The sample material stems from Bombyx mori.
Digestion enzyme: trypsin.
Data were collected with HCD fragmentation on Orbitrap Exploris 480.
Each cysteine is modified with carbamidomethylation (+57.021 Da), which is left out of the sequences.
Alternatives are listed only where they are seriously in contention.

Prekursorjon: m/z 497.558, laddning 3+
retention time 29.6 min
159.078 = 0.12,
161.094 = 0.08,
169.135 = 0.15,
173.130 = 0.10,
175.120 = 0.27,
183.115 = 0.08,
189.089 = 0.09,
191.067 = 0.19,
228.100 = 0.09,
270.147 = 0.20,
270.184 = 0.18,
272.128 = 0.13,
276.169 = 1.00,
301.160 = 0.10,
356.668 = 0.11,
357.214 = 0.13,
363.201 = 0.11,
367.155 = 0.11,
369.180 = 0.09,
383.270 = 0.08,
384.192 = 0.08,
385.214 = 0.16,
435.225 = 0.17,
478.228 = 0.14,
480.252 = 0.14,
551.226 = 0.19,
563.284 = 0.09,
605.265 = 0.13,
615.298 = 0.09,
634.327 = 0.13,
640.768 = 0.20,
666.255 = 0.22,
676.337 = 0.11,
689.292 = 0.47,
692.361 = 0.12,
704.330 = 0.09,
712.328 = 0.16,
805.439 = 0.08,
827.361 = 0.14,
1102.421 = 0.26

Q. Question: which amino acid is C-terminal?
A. Arginine (R)

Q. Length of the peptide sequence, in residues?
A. It contains 12 residues.

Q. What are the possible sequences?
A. IPVRDEN(+0.98)DCDTR [0.95]

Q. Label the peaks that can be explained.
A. 175.120 = y1; 276.169 = y2; 551.226 = y4; 640.768 = y10^2+; 666.255 = y5; 689.292 = y11^2+; 712.328 = PVRDEN(+0.98) internal